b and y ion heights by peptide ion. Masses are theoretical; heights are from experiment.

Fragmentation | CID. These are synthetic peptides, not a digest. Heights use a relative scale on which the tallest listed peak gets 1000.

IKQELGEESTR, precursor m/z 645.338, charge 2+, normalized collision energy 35
(242.186, 240) b2
(276.167, 32) y2
(306.689, 4) b5^2
(311.146, 9) y5^2
(335.200, 12) b6^2
(363.199, 104) y3
(370.245, 214) b3
(396.198, 36) y7^2
(460.720, 10) y8^2
(464.243, 45) b8^2
(492.241, 188) y4
(499.287, 178) b4
(507.759, 32) b9^2
(524.749, 53) y9^2
(558.283, 37) b10^2
(588.796, 572) y10^2
(612.372, 394) b5
(621.284, 125) y5
(669.393, 36) b6
(678.305, 607) y6
(791.389, 371) y7
(798.436, 100) b7
(920.432, 422) y8
(927.478, 77) b8
(1014.510, 45) b9
(1048.491, 1000) y9
(1115.558, 178) b10
(1176.585, 10) y10

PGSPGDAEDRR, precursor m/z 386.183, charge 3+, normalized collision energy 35
(155.081, 150) b2
(166.114, 438) y2^2
(175.119, 65) y1
(223.627, 275) y3^2
(242.114, 143) b3
(288.148, 9) y4^2
(323.667, 948) y5^2
(331.220, 142) y2
(339.166, 36) b4
(381.180, 3) y6^2
(396.188, 13) b5
(409.691, 93) y7^2
(446.247, 16) y3
(458.218, 909) y8^2
(491.715, 19) b10^2
(501.734, 444) y9^2
(511.215, 236) b6
(530.244, 1000) y10^2
(575.290, 2) y4
(582.252, 5) b7
(646.327, 15) y5
(711.294, 25) b8
(761.354, 1) y6
(818.375, 1) y7
(826.321, 106) b9

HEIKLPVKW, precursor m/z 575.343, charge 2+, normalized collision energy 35
(205.097, 48) y1
(265.160, 1) y4^2
(267.109, 142) b2
(311.190, 2) b5^2
(333.192, 80) y2
(359.716, 7) b6^2
(380.193, 43) b3
(409.250, 95) b7^2
(432.261, 17) y3
(442.292, 7) y7^2
(473.298, 1000) b8^2
(506.813, 36) y8^2
(508.288, 33) b4
(529.313, 90) y4
(621.372, 64) b5
(642.397, 40) y5
(718.425, 11) b6
(770.492, 58) y6
(817.493, 217) b7
(883.576, 197) y7
(945.588, 73) b8
(1012.619, 64) y8

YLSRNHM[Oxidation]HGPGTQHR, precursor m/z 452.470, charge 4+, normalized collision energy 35
(147.417, 4) y3^3
(156.593, 10) y2^2
(175.119, 57) y1
(200.107, 3) y5^3
(220.622, 12) y3^2
(232.458, 3) y6^3
(257.801, 3) b6^3
(260.648, 6) b4^2
(271.146, 11) y4^2
(277.155, 79) b2
(297.151, 19) y8^3
(299.656, 8) y5^2
(306.813, 5) b7^3
(312.178, 143) y2
(346.163, 41) y9^3
(348.183, 43) y6^2
(352.500, 7) b8^3
(364.187, 7) b3
(371.507, 24) b9^3
(376.694, 147) y7^2
(386.198, 78) b6^2
(391.849, 36) y10^3
(403.858, 18) b10^3
(422.865, 76) b11^3
(429.863, 72) y11^3
(440.236, 236) y3
(445.223, 271) y8^2
(456.547, 37) b12^3
(481.897, 32) y12^3
(499.233, 71) b13^3
(510.908, 1000) y13^3
(518.741, 70) y9^2
(520.288, 19) b4
(528.246, 89) b8^2
(541.284, 17) y4
(544.920, 32) b14^3
(548.603, 270) y14^3
(556.756, 108) b9^2
(598.306, 31) y5
(605.283, 4) b10^2
(633.793, 50) b11^2
(644.292, 2) y11^2
(684.317, 26) b12^2
(695.358, 20) y6
(748.347, 40) b13^2
(752.380, 19) y7
(771.390, 19) b6
(918.425, 1) b7
(1055.484, 1) b8

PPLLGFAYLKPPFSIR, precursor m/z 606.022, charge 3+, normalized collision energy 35
(175.119, 6) y1
(188.121, 2) y3^2
(195.113, 7) b2
(288.203, 7) y2
(308.197, 22) b3
(310.182, 78) y5^2
(358.708, 692) y6^2
(375.235, 26) y3
(421.281, 43) b4
(422.756, 42) y7^2
(478.302, 20) b5
(479.298, 6) y8^2
(522.303, 56) y4
(550.829, 6) b10^2
(560.829, 31) y9^2
(596.348, 83) y10^2
(599.355, 126) b11^2
(619.356, 221) y5
(625.371, 28) b6
(669.882, 12) y11^2
(696.408, 74) b7
(698.393, 132) y12^2
(716.409, 1000) y6
(721.416, 21) b13^2
(754.935, 148) y13^2
(764.932, 10) b14^2
(811.477, 119) y14^2
(821.474, 18) b15^2
(844.504, 85) y7
(859.471, 326) b8
(860.003, 326) y15^2
(957.588, 19) y8
(972.555, 397) b9
(1100.650, 181) b10
(1120.651, 3) y9
(1191.688, 1) y10
(1197.703, 1) b11
(1395.778, 1) y12
(1441.824, 1) b13
(1508.862, 1) y13

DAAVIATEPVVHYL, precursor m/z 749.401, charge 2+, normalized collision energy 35
(258.108, 139) b3
(295.165, 38) y2
(357.177, 257) b4
(432.224, 375) y3
(470.261, 198) b5
(531.293, 61) y4
(541.298, 226) b6
(571.316, 19) y10^2
(602.322, 22) b12^2
(620.850, 37) y11^2
(630.361, 30) y5
(642.346, 208) b7
(656.369, 29) y12^2
(683.854, 113) b13^2
(691.888, 1) y13^2
(727.414, 1000) y6
(771.388, 339) b8
(856.456, 252) y7
(868.441, 21) b9
(957.504, 507) y8
(967.509, 51) b10
(1028.541, 558) y9
(1066.578, 381) b11
(1141.625, 486) y10
(1203.637, 69) b12
(1240.694, 27) y11
(1311.731, 2) y12
(1366.700, 5) b13

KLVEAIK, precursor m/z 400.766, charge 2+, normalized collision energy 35
(147.113, 152) y1
(242.186, 65) b2
(260.197, 36) y2
(271.171, 15) b5^2
(280.176, 8) y5^2
(331.234, 125) y3
(336.718, 13) y6^2
(341.255, 37) b3
(460.277, 105) y4
(470.297, 45) b4
(541.334, 65) b5
(559.345, 712) y5
(654.419, 276) b6
(672.429, 1000) y6

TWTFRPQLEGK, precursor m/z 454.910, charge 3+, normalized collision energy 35
(147.113, 1) y1
(167.092, 1) y3^2
(204.134, 21) y2
(223.634, 1) y4^2
(287.663, 3) y5^2
(288.134, 182) b2
(333.177, 3) y3
(336.190, 3) y6^2
(346.679, 5) b5^2
(389.182, 16) b3
(395.206, 4) b6^2
(446.261, 31) y4
(459.235, 1) b7^2
(487.775, 84) y8^2
(536.250, 5) b4
(538.298, 1000) y9^2
(580.298, 19) b9^2
(608.809, 111) b10^2
(631.338, 19) y10^2
(671.372, 5) y6
(692.352, 1) b5

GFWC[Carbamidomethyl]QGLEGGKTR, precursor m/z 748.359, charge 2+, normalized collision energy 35
(276.167, 45) y2
(324.177, 21) y6^2
(391.176, 97) b3
(404.262, 58) y3
(409.230, 25) y8^2
(461.283, 129) y4
(473.259, 27) y9^2
(518.305, 679) y5
(551.207, 119) b4
(553.275, 298) y10^2
(646.314, 1000) y11^2
(647.347, 512) y6
(661.303, 53) b12^2
(679.266, 52) b5
(736.287, 77) b6
(760.431, 138) y7
(817.453, 834) y8
(849.371, 64) b7
(945.511, 436) y9
(978.414, 114) b8
(1035.435, 57) b9
(1092.457, 41) b10
(1105.542, 489) y10
(1220.552, 63) b11
(1291.621, 94) y11
(1321.599, 74) b12

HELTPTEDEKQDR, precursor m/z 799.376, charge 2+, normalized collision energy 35
(267.109, 175) b2
(290.146, 8) y2
(380.193, 97) b3
(418.204, 32) y3
(460.209, 5) y7^2
(462.209, 4) b8^2
(481.241, 161) b4
(526.730, 4) b9^2
(546.299, 74) y4
(559.260, 54) y9^2
(578.293, 6) b5
(609.784, 33) y10^2
(666.326, 38) y11^2
(675.342, 233) y5
(679.341, 21) b6
(712.320, 7) b12^2
(730.847, 166) y12^2
(790.369, 767) y6
(808.384, 6) b7
(919.412, 20) y7
(923.411, 113) b8
(1020.459, 40) y8
(1052.453, 49) b9
(1117.512, 1000) y9
(1180.548, 26) b10
(1218.560, 346) y10
(1331.644, 462) y11
(1423.634, 117) b12
(1460.686, 34) y12

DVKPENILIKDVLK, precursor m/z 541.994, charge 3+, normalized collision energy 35
(172.102, 1) b3^2
(180.136, 1) y3^2
(215.103, 14) b2
(220.629, 1) b4^2
(260.197, 9) y2
(285.150, 1) b5^2
(301.697, 4) y5^2
(342.172, 6) b6^2
(343.198, 10) b3
(358.239, 21) y6^2
(359.265, 87) y3
(398.714, 13) b7^2
(414.781, 33) y7^2
(440.250, 3) b4
(455.256, 15) b8^2
(471.323, 400) y8^2
(474.292, 39) y4
(511.798, 6) b9^2
(528.345, 37) y9^2
(569.293, 27) b5
(575.845, 26) b10^2
(592.866, 11) y10^2
(602.387, 73) y5
(633.359, 97) b11^2
(641.392, 1000) y11^2
(683.336, 91) b6
(705.440, 260) y12^2
(715.471, 144) y6
(739.435, 39) b13^2
(754.974, 2) y13^2
(796.420, 86) b7
(828.555, 73) y7
(909.504, 29) b8
(941.639, 4) y8
(1022.588, 34) b9
(1055.682, 7) y9
(1150.683, 2) b10
(1184.725, 2) y10
(1265.710, 1) b11
(1281.778, 1) y11
(1364.778, 1) b12

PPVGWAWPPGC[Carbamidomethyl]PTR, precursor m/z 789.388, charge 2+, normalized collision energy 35
(276.167, 86) y2
(294.181, 194) b3
(351.203, 113) b4
(373.219, 89) y3
(485.732, 33) y8^2
(521.250, 81) y9^2
(533.250, 154) y4
(537.282, 195) b5
(590.271, 334) y5
(608.319, 579) b6
(614.290, 140) y10^2
(687.324, 469) y6
(692.335, 97) y12^2
(740.861, 680) y13^2
(784.377, 1000) y7
(794.398, 137) b7
(891.451, 72) b8
(970.456, 841) y8
(988.504, 97) b9
(1041.493, 704) y9
(1205.556, 224) b11
(1227.573, 169) y10
(1284.594, 247) y11
(1302.609, 162) b12
(1383.663, 118) y12
(1403.656, 131) b13
(1480.715, 123) y13

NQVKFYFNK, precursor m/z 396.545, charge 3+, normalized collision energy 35
(131.081, 1) y2^2
(147.113, 6) y1
(204.616, 15) y3^2
(235.640, 8) b4^2
(243.109, 124) b2
(261.156, 22) y2
(286.147, 47) y4^2
(309.174, 13) b5^2
(342.177, 28) b3
(359.682, 86) y5^2
(390.706, 2) b6^2
(408.224, 144) y3
(423.729, 189) y6^2
(464.240, 5) b7^2
(470.272, 9) b4
(473.263, 1000) y7^2
(521.261, 6) b8^2
(537.293, 56) y8^2
(571.287, 59) y4
(617.341, 11) b5
(718.356, 42) y5
(780.404, 1) b6
(846.451, 1) y6
(927.472, 1) b7